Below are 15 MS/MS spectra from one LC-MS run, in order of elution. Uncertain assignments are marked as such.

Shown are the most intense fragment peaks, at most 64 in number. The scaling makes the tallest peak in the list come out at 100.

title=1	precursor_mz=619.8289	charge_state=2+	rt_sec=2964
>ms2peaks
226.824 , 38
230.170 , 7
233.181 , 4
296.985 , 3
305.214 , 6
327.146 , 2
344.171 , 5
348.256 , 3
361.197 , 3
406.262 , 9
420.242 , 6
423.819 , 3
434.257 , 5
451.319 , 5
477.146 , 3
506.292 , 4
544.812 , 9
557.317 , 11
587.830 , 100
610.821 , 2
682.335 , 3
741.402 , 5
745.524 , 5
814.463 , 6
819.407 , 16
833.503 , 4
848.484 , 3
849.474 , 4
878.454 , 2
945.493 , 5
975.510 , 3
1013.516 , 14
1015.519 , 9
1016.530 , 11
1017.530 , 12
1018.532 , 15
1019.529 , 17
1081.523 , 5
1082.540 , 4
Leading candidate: (+304.21)-EM(+15.99)TPVWR
Probability correct: 0.90
PTMs: a TMTpro tag on the N-terminus and oxidation on M2
Intensity explained: 43%
Protein: Conserved hypothetical membrane protein (Bd2441, Q6MKF3)
Precursor neutral mass: 1237.643 Da
Peak labels: prec-CH4SO²⁺ = 587.83 | y4 = 557.32 | a1 = 406.26 | b5-CH4SO = 814.46 | intact tag = 305.21 | b1 = 434.26 | y6-CH4SO = 741.40 | y2-NH3 = 344.17 | b3 = 682.34 | y2 = 361.20 | b5 = 878.45 | prec-H2O²⁺ = 610.82

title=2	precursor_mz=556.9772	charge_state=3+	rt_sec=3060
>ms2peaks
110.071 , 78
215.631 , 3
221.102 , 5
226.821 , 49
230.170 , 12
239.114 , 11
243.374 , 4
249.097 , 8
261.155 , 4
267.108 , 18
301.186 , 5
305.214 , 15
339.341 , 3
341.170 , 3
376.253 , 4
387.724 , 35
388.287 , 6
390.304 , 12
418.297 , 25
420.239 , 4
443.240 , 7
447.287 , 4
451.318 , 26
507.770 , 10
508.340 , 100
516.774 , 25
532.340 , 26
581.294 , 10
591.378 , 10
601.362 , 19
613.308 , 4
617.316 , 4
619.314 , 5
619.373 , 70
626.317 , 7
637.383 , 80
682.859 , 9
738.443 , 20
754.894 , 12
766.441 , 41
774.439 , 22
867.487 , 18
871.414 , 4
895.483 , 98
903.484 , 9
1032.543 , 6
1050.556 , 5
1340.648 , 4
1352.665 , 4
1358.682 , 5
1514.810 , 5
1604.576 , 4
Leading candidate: (+304.21)-INSFEHEGK(+304.21)
Probability correct: 0.99
PTMs: a TMTpro tag on the N-terminus and a TMTpro tag on K9
Intensity explained: 83%
Protein: Type I restriction enzyme endonuclease subunit (hsdR, Q6MH63)
Precursor neutral mass: 1667.910 Da
Peak labels: y2 = 508.34 | b5 = 895.48 | y3 = 637.38 | H immonium = 110.07 | b3 = 619.37 | b4 = 766.44 | y4²⁺ = 387.72 | b2 = 532.34 | y1 = 451.32 | b6²⁺ = 516.77 | b1 = 418.30 | y4 = 774.44 | a4 = 738.44 | b3-H2O = 601.36 | internal-EH = 267.11 | a5 = 867.49 | intact tag = 305.21 | a1 = 390.30 | internal-EH-CO = 239.11 | a3 = 591.38 | b7²⁺ = 581.29 | b6-H2O²⁺ = 507.77 | y5 = 903.48 | internal-EH-H2O = 249.10 | y8²⁺ = 626.32 | y5-H2O²⁺ = 443.24 | b6 = 1032.54 | y6 = 1050.56 | y8-H2O²⁺ = 617.32

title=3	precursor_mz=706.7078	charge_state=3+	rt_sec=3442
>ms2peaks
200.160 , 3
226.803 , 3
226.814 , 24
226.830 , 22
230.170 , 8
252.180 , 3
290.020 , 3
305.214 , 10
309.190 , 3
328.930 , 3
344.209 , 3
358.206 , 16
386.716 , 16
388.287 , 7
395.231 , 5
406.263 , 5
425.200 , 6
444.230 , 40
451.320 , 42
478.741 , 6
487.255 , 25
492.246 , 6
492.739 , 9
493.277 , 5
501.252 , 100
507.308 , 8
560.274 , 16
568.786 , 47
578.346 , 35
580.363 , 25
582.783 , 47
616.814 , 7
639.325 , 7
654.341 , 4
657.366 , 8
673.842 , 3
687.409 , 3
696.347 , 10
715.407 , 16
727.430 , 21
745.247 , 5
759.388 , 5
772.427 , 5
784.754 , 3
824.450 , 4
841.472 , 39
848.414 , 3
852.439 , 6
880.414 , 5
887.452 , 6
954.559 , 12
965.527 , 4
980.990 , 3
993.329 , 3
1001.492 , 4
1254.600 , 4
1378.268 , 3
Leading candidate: (+304.21)-TTAHGDNYINFEK(+304.21)
Probability correct: 0.99
PTMs: a TMTpro tag on the N-terminus and a TMTpro tag on K13
Intensity explained: 66%
Protein: Cytochrome c oxidase subunit 1 (ctaD, Q6MR14)
Precursor neutral mass: 2117.102 Da
Peak labels: b7²⁺ = 501.25 | b8²⁺ = 582.78 | y1 = 451.32 | b6²⁺ = 444.23 | y4 = 841.47 | b3 = 578.35 | y2 = 580.36 | y3 = 727.43 | b4²⁺ = 358.21 | b4 = 715.41 | b5²⁺ = 386.72 | y5 = 954.56 | intact tag = 305.21 | b10²⁺ = 696.35 | b7-NH3²⁺ = 492.74 | b2 = 507.31 | b9²⁺ = 639.33 | b7-H2O²⁺ = 492.25 | b6 = 887.45 | b1 = 406.26 | b5 = 772.43 | y4-NH3 = 824.45 | b7 = 1001.49 | y12-NH3²⁺ = 848.41 | a4 = 687.41 | y8²⁺ = 673.84

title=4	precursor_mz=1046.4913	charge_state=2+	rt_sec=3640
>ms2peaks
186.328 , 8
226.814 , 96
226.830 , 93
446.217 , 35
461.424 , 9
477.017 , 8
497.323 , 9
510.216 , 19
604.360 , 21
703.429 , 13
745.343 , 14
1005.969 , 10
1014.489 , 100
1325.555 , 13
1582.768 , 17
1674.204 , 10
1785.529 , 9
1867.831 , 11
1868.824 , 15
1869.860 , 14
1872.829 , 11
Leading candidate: (+304.21)-GIEVFSSSNQNDGMM(+15.99)R
Probability correct: 0.30
Could also be: (+304.21)-GIEVFSSSNQNDGM(+15.99)MR 0.25; something unlisted 0.45
The peaks do not settle the modification site.
Precursor neutral mass: 2090.968 Da
Peak labels for the first candidate: prec-CH4SO²⁺ = 1014.49 | y4-CH4SO = 446.22 | b3 = 604.36 | y4 = 510.22 | b12 = 1582.77 | b4 = 703.43 | y12-CH4SO = 1325.56

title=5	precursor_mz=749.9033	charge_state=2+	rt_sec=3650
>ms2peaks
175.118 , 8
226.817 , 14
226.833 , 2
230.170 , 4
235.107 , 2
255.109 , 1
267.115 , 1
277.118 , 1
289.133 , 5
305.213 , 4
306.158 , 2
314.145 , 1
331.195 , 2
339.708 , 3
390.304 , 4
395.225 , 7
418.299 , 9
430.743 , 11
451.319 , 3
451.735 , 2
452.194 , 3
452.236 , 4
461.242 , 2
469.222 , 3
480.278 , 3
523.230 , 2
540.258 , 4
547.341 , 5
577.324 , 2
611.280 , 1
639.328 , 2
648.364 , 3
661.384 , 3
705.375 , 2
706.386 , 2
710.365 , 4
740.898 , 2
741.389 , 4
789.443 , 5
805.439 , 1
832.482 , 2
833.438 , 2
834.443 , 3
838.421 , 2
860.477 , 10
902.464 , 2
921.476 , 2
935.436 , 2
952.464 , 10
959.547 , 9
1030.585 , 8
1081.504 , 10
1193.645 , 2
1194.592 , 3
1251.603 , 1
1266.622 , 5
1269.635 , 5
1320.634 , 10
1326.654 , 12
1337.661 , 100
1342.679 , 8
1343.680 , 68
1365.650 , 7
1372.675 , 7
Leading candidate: (+304.21)-LENQAVAYMR
Probability correct: 0.99
PTMs: a TMTpro tag on the N-terminus
Intensity explained: 29%
Protein: SH3b domain-containing protein (Bd0886, Q6MPG8)
Precursor neutral mass: 1497.792 Da
Peak labels: y8 = 952.46 | y9 = 1081.50 | b5 = 860.48 | b1 = 418.30 | b6 = 959.55 | b7 = 1030.59 | y1 = 175.12 | b4 = 789.44 | b2 = 547.34 | y2-NH3 = 289.13 | y6 = 710.37 | a1 = 390.30 | y4 = 540.26 | intact tag = 305.21 | prec-NH3²⁺ = 741.39 | y3-NH3 = 452.19 | y3 = 469.22 | b3 = 661.38 | b8 = 1193.65 | prec-H2O²⁺ = 740.90 | y7 = 838.42 | y5 = 639.33 | y4-NH3 = 523.23 | y2 = 306.16 | y8-NH3 = 935.44 | a5 = 832.48 | internal-NQA = 314.15

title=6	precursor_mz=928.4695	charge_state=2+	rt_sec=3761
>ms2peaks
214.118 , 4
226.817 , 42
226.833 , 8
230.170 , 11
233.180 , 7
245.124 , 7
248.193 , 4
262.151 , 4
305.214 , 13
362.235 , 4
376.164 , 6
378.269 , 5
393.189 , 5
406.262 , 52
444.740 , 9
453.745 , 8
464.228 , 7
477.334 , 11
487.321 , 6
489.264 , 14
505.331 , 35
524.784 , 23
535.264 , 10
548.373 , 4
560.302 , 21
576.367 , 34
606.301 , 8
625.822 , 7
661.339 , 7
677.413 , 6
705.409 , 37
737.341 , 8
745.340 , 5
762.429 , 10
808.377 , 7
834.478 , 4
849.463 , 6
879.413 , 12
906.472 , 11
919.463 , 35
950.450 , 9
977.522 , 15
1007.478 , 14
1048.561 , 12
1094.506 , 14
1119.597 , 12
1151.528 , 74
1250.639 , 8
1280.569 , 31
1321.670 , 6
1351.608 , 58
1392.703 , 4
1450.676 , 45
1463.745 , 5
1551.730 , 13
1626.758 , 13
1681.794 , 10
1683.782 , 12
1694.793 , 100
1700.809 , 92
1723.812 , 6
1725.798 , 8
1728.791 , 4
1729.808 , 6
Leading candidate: (+304.21)-TVAEGSGAAAMAAAMSR
Probability correct: 0.99
PTMs: a TMTpro tag on the N-terminus
Intensity explained: 59%
Protein: Threonine ammonia-lyase (ilvA, Q6MP14)
Precursor neutral mass: 1854.924 Da
Peak labels: y13 = 1151.53 | y15 = 1351.61 | b1 = 406.26 | y16 = 1450.68 | b4 = 705.41 | prec-H2O²⁺ = 919.46 | b2 = 505.33 | b3 = 576.37 | y14 = 1280.57 | b8 = 977.52 | y12 = 1094.51 | y11 = 1007.48 | intact tag = 305.21 | b9 = 1048.56 | b10 = 1119.60 | y9 = 879.41 | a2 = 477.33 | y5 = 535.26 | b5 = 762.43 | y10 = 950.45 | y6 = 606.30 | y7 = 737.34 | b11 = 1250.64 | y8 = 808.38 | y4 = 464.23 | y2-NH3 = 245.12 | y3-NH3 = 376.16 | b6 = 849.46 | b2-H2O = 487.32 | a4 = 677.41 | b12 = 1321.67 | a1 = 378.27 | y3 = 393.19 | b14 = 1463.75 | a3 = 548.37 | b13 = 1392.70 | y2 = 262.15 | internal-AAA = 214.12

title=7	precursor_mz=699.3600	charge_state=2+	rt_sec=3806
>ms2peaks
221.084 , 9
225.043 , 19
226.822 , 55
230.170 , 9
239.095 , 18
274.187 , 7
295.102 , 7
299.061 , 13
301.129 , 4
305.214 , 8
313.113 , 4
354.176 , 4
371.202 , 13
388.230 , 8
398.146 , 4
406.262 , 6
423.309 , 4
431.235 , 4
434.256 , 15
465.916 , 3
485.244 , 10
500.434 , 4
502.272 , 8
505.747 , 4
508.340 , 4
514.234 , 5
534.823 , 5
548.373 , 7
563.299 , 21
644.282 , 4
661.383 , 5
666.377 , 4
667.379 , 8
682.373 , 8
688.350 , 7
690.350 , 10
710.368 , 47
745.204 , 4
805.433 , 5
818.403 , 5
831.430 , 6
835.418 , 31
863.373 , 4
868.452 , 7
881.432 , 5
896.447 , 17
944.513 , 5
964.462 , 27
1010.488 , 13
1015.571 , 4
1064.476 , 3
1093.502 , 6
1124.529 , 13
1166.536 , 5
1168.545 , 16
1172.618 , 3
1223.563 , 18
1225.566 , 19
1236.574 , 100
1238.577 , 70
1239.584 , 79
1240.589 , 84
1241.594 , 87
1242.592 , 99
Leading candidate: (+304.21)-EEFWNNVR
Probability correct: 0.99
PTMs: a TMTpro tag on the N-terminus
Intensity explained: 25%
Protein: succinate dehydrogenase (sdhA, Q6MRQ0)
Precursor neutral mass: 1396.705 Da
Peak labels: b3 = 710.37 | y6 = 835.42 | y7 = 964.46 | b2 = 563.30 | b4 = 896.45 | b1 = 434.26 | b5 = 1010.49 | y3-NH3 = 371.20 | b6 = 1124.53 | y4-NH3 = 485.24 | prec-H2O²⁺ = 690.35 | intact tag = 305.21 | y4 = 502.27 | a3 = 682.37 | y3 = 388.23 | y5 = 688.35 | y2 = 274.19 | a4 = 868.45 | a1 = 406.26

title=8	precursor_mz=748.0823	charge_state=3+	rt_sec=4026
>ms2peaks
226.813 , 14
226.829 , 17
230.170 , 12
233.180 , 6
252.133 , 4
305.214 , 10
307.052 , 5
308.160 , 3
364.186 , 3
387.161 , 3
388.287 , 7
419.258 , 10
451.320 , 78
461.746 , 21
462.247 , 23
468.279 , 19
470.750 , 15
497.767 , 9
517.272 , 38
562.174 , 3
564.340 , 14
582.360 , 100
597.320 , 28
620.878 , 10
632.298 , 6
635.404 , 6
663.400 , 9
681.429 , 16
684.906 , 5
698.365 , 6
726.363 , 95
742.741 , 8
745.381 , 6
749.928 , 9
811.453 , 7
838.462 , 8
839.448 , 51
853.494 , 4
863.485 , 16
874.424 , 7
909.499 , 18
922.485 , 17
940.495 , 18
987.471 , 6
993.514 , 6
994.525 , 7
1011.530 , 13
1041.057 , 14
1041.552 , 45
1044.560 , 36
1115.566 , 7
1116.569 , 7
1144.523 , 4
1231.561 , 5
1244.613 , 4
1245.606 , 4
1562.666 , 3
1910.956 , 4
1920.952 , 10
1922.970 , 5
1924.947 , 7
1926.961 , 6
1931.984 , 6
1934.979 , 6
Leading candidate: (+304.21)-NFK(+304.21)EIQEIDLNDR
Probability correct: 0.90
PTMs: a TMTpro tag on the N-terminus and a TMTpro tag on K3
Intensity explained: 16%
Protein: Uncharacterized protein (Bd1184, Q6MNQ6)
Precursor neutral mass: 2241.225 Da
Peak labels: y4 = 517.27 | b9²⁺ = 863.49 | b4²⁺ = 564.34 | intact tag = 305.21 | b5²⁺ = 620.88 | b1 = 419.26 | y9 M+1 = 1116.57 | y9 = 1115.57 | y7 = 874.42 | y5 = 632.30 | y6 = 745.38 | b6²⁺ = 684.91 | y10 M+1 = 1245.61 | y10 = 1244.61 | y3-NH3 = 387.16 | y6-H2O²⁺ = 364.19

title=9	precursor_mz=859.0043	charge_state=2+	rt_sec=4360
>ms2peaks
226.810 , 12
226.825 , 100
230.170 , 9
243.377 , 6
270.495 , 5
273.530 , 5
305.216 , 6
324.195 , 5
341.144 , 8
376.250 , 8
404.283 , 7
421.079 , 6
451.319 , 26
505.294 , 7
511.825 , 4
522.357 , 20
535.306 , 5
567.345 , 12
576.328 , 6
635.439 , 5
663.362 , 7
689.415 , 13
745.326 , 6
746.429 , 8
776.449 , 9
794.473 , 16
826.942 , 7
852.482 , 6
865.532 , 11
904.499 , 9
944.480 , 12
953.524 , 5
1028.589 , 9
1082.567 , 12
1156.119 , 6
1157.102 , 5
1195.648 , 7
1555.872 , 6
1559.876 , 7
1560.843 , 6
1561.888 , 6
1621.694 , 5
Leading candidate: (+304.21)-AEALYTEIAK(+304.21)
Probability correct: 0.99
PTMs: a TMTpro tag on the N-terminus and a TMTpro tag on K10
Intensity explained: 32%
Protein: Uncharacterized protein (Bd2030, Q6MLI0)
Precursor neutral mass: 1715.994 Da
Peak labels: y1 = 451.32 | y2 = 522.36 | b4 = 689.42 | b7 = 1082.57 | y5 = 865.53 | y6 = 1028.59 | b1 = 376.25 | b2 = 505.29 | b8 = 1195.65 | intact tag = 305.22 | b3 = 576.33 | b5 = 852.48 | y3 = 635.44 | b6 = 953.52

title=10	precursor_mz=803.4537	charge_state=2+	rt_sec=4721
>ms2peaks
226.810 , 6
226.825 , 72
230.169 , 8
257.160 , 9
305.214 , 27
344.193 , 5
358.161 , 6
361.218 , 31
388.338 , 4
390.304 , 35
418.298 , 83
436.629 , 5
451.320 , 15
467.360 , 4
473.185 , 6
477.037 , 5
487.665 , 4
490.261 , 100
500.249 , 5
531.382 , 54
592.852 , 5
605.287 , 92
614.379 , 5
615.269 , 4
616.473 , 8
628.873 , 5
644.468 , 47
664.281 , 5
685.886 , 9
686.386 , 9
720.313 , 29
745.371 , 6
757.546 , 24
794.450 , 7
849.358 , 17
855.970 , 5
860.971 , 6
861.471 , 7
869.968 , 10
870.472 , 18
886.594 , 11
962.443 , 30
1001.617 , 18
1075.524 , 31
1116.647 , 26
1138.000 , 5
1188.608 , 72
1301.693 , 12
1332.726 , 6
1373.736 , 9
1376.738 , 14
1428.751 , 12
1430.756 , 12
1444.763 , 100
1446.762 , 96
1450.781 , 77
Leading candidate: (+304.21)-ILILEDDESVR
Probability correct: 0.99
PTMs: a TMTpro tag on the N-terminus
Intensity explained: 58%
Protein: Two-component response regulator (Bd2402, Q6MKI8)
Precursor neutral mass: 1604.893 Da
Peak labels: y4 = 490.26 | y5 = 605.29 | b1 = 418.30 | y10 = 1188.61 | b2 = 531.38 | b3 = 644.47 | a1 = 390.30 | y9 = 1075.52 | y3 = 361.22 | y8 = 962.44 | y6 = 720.31 | intact tag = 305.21 | b7 = 1116.65 | b4 = 757.55 | b6 = 1001.62 | y7 = 849.36 | b5 = 886.59 | y2-NH3 = 257.16 | a3 = 616.47 | prec-H2O²⁺ = 794.45 | b9 = 1332.73 | internal-LEDD = 473.19 | internal-LED = 358.16 | y3-NH3 = 344.19

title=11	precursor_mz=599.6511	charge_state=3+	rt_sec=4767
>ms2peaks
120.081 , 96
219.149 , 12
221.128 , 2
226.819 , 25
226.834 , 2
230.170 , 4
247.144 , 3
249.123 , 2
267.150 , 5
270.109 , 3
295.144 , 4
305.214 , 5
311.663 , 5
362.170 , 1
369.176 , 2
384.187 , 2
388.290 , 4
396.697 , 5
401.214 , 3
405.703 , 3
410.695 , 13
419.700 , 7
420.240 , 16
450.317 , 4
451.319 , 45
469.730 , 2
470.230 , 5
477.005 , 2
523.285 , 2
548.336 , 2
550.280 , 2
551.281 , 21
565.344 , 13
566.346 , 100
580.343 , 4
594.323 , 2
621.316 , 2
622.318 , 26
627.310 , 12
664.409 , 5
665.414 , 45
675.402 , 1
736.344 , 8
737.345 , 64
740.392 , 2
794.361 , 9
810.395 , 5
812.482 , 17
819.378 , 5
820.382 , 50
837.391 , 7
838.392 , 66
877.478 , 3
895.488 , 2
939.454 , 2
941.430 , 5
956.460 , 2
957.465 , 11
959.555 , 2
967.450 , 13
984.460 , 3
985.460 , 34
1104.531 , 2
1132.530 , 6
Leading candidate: (+304.21)-DMADTFFVDK(+304.21)
Probability correct: 0.99
PTMs: a TMTpro tag on the N-terminus and a TMTpro tag on K10
Intensity explained: 78%
Protein: Phenylalanine--tRNA ligase alpha subunit (pheS, Q6MMJ2)
Precursor neutral mass: 1795.931 Da
Peak labels: y2 = 566.35 | F immonium = 120.08 | b5 = 838.39 | b4 = 737.35 | b5-H2O = 820.38 | y1 = 451.32 | y3 = 665.41 | b6 = 985.46 | b3 = 622.32 | b2 = 551.28 | y4 = 812.48 | b1 = 420.24 | b6-H2O = 967.45 | internal-FV-CO = 219.15 | a6 = 957.47 | b7 = 1132.53 | intact tag = 305.21 | a5 = 810.40 | internal-FF-CO = 267.15 | internal-FF = 295.14 | internal-FV = 247.14 | internal-TF-CO = 221.13 | a7 = 1104.53 | a2 = 523.29 | y2-H2O = 548.34 | internal-TF = 249.12 | a3 = 594.32 | y5 = 959.56 | internal-FVD = 362.17

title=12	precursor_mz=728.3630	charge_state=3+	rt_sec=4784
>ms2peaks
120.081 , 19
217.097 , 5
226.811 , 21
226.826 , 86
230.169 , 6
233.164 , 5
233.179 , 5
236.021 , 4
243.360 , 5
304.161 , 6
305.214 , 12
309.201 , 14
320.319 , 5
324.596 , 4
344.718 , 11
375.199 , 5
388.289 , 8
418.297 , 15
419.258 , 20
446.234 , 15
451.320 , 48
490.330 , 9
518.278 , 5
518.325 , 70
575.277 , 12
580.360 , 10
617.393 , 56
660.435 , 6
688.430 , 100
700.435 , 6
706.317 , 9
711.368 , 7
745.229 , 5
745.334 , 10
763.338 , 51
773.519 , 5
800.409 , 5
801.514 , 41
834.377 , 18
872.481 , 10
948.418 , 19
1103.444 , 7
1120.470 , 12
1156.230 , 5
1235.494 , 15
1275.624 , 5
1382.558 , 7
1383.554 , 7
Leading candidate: (+304.21)-NVVALFDGDNAGMEAAER
Probability correct: 0.99
PTMs: a TMTpro tag on the N-terminus
Intensity explained: 64%
Protein: DNA primase (dnaG, Q6MR58)
Precursor neutral mass: 2182.067 Da
Peak labels: b4 = 688.43 | b2 = 518.33 | b3 = 617.39 | y7 = 763.34 | b5 = 801.51 | b1 = 419.26 | y9 = 948.42 | F immonium = 120.08 | y8 = 834.38 | y12 = 1235.49 | y4 = 446.23 | y11 = 1120.47 | y5 = 575.28 | intact tag = 305.21 | y7-H2O = 745.33 | y6 = 706.32 | a2 = 490.33 | y13 M+1 = 1383.55 | y13 = 1382.56 | y11-NH3 = 1103.44 | y2 = 304.16 | a4 = 660.44 | y3 = 375.20 | a5 = 773.52

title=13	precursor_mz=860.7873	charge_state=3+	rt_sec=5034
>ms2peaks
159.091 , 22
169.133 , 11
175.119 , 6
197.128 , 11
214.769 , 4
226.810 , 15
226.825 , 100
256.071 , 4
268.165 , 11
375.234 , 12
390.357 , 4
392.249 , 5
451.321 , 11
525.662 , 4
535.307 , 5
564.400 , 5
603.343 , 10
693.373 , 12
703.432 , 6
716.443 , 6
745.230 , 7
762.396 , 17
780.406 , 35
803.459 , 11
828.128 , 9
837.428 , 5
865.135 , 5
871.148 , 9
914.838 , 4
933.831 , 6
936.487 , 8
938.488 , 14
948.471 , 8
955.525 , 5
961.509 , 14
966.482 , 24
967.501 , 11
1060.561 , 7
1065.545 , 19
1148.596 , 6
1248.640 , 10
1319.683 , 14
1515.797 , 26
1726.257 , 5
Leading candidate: (+304.21)-TEGTSWVPVATSEQSLLDTVR
Probability correct: 0.99
PTMs: a TMTpro tag on the N-terminus
Intensity explained: 53%
Protein: Uncharacterized protein (Bd3439, Q6MHU7)
Precursor neutral mass: 2579.340 Da
Peak labels: b5 = 780.41 | y14 = 1515.80 | b6 = 966.48 | W immonium = 159.09 | b7 = 1065.55 | b5-H2O = 762.40 | y12 = 1319.68 | a6 = 938.49 | b4 = 693.37 | y3 = 375.23 | y7 = 803.46 | internal-VP = 197.13 | internal-PVA = 268.17 | internal-VP-CO = 169.13 | y11 = 1248.64 | y5 = 603.34 | b6-H2O = 948.47 | y9 = 1060.56 | y1 = 175.12 | b2 = 535.31

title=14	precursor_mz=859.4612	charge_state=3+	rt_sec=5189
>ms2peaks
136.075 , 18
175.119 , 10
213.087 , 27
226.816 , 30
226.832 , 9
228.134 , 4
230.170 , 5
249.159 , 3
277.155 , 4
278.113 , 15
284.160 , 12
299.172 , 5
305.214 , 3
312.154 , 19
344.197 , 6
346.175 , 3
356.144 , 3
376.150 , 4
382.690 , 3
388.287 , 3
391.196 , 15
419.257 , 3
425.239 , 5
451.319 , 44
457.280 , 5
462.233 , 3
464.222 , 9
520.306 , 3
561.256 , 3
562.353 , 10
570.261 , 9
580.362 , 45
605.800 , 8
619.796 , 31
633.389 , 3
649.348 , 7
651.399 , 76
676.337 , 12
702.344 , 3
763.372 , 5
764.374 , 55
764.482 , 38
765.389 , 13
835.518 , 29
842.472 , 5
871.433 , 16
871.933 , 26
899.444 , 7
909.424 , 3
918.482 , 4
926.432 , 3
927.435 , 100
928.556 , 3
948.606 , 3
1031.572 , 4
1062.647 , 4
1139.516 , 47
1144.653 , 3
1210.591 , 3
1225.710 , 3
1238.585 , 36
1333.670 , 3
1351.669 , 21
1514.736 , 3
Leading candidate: (+304.21)-NTEDYPDVIYNLAIAEK(+304.21)
Probability correct: 0.99
PTMs: a TMTpro tag on the N-terminus and a TMTpro tag on K17
Intensity explained: 74%
Protein: Soluble lytic murein transglycosylase (Bd2711, Q6MJQ8)
Precursor neutral mass: 2575.362 Da
Peak labels: b5 = 927.44 | y3 = 651.40 | b4 = 764.37 | b7 = 1139.52 | y2 = 580.36 | y1 = 451.32 | y4 = 764.48 | b8 = 1238.59 | y5 = 835.52 | internal-PD = 213.09 | b9 = 1351.67 | internal-PDV = 312.15 | Y immonium = 136.08 | internal-YN = 278.11 | internal-IYN = 391.20 | y2-H2O = 562.35 | b3 = 649.35 | a5 = 899.44 | internal-PDVI = 425.24 | internal-NLA = 299.17 | y7 = 1062.65 | internal-NL = 228.13 | internal-DYP = 376.15 | internal-IY = 277.16 | y6 = 948.61 | internal-PDVIYN = 702.34 | b1 = 419.26 | a8 = 1210.59 | intact tag = 305.21 | y3-H2O = 633.39 | internal-IY-CO = 249.16 | y8 = 1225.71 | b5-H2O = 909.42 | b10 = 1514.74 | internal-YNLA = 462.23 | b9-H2O = 1333.67 | b2 = 520.31

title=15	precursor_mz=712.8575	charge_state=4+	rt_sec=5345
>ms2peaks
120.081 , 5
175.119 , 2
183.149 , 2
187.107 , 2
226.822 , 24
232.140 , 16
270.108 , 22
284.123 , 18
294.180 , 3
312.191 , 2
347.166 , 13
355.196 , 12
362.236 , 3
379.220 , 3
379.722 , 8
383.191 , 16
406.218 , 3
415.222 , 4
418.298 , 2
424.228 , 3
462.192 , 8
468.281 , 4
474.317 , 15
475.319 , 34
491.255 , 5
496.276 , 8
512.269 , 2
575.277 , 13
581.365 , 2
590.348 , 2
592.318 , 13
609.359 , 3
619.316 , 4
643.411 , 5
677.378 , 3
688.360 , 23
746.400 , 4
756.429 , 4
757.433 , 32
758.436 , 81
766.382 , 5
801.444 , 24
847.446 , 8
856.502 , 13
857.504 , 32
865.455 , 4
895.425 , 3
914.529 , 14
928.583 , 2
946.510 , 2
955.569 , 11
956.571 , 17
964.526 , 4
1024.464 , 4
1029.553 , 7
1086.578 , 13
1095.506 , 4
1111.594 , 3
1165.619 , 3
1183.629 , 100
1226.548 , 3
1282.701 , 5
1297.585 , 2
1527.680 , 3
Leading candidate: (+304.21)-IDGSSTVFPITEAMAEEFQTSQR
Probability correct: 0.90
PTMs: a TMTpro tag on the N-terminus
Intensity explained: 10%
Protein: Phosphate-binding protein (pstS, Q6MMH3)
Precursor neutral mass: 2847.401 Da
Peak labels: b6-H2O = 847.45 | y6 = 766.38 | y4 = 491.26 | F immonium = 120.08 | y8 = 1024.46 | b6 = 865.46 | y5 = 619.32 | y9 = 1095.51 | b7 = 964.53 | b5-H2O = 746.40 | b4 = 677.38 | y10 = 1226.55 | y7 = 895.43 | b8 = 1111.59 | y13 = 1527.68 | b1 = 418.30 | b3 = 590.35 | b7-H2O = 946.51 | y11 = 1297.59 | y1 = 175.12
Likely co-fragmented peptide: (+304.21)-GLPADVVPGDILLLDDGR, charge 3, m/z 713.74; its peaks: y2 = 232.14 | y3 = 347.17 | y4 = 462.19 | b2 = 475.32 | y5 = 575.28 | b4 = 643.41 | y6 = 688.36 | b5 = 758.44 | y7 = 801.44 | b6 = 857.50 | y8 = 914.53 | b7 = 956.57 | y9 = 1029.55 | y10 = 1086.58 | y11 = 1183.63 | y12 = 1282.70

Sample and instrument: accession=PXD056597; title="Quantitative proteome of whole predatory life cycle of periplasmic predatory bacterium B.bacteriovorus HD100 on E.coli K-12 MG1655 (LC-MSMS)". Sample organism: Bdellovibrio bacteriovorus HD100. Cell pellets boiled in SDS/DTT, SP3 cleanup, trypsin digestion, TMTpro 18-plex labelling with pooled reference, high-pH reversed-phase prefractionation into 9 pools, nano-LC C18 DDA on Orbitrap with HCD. Sample details: strain: HD100 and K-12 MG1655; material: cell pellet; genotype: wild type; medium: Ca/HEPES buffer. The peptides result from digestion with trypsin. The spectra were recorded on Orbitrap Fusion Lumos.